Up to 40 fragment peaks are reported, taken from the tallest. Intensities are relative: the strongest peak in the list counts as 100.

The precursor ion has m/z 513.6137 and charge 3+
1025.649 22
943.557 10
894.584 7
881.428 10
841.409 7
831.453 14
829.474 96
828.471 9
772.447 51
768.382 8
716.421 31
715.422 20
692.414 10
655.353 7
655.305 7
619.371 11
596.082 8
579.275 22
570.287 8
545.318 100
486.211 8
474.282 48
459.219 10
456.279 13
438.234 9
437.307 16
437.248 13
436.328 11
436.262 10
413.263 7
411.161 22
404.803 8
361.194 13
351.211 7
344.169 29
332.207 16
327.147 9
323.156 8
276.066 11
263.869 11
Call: HVLSC(+57.02)LGGGLALWR
Confidence in the match: confident
Intensity explained: 57%; Order not fixed by the main ion series: H1-S4, C5-L6, W13-R14
Explained peaks: {"y2": 361.194, "y3": 474.282, "y4": 545.318, "y6": 715.422, "y7": 772.447, "y8": 829.474, "b4": 437.248, "b9": 881.428, "y2-17": 344.169, "b3-18": 332.207, "b5-18": 579.275}

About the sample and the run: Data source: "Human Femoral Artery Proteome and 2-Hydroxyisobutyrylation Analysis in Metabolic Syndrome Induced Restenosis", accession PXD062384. Taxon: Homo sapiens. The proteins had been digested by trypsin. Data acquired on timsTOF Pro. Fragment m/z values are singly charged equivalents where a charge could be assigned, and as recorded otherwise.